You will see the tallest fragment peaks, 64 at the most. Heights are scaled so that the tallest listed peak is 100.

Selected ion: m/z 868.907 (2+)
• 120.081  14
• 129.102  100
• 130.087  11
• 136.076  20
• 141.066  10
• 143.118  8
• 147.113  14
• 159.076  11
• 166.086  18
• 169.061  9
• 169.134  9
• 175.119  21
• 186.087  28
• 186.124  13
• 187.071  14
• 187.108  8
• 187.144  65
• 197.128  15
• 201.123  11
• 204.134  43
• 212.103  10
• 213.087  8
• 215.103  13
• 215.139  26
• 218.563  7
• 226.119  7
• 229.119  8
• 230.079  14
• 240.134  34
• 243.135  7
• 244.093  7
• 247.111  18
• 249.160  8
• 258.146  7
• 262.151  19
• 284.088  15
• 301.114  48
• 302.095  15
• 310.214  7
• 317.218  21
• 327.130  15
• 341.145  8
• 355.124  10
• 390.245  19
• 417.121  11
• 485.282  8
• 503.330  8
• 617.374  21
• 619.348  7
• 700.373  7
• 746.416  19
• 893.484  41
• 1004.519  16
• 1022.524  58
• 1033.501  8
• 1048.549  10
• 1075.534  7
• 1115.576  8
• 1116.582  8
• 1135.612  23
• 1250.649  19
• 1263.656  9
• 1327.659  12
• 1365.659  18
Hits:
1. ANDADDIEFENIKSR: 99%
Modifications: none
Chemical formula: C72H113N21O29
Calculated mass: 1735.8013 Da
Intensity explained: 37%
Protein match: Cofilin (AA0117_g4037, A0A177DJS2)
Protein positions: 132-146
Explained peaks:
imm. F	120.081
b2-NH3	169.061
y1	175.119
b2	186.087
y2	262.151
b3-NH3	284.088
b3	301.114
b4-NH3	355.124
y3	390.245
y4	503.330
y5	617.374
y6	746.416
y7	893.484
y8-H2O	1004.519
y8	1022.524
y9	1135.612
y10	1250.649
y11	1365.659

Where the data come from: Conditions of this sample: organism: Alternaria alternata; material: resting conidia. The protease used was trypsin. The experiment used Q Exactive as its mass spectrometer.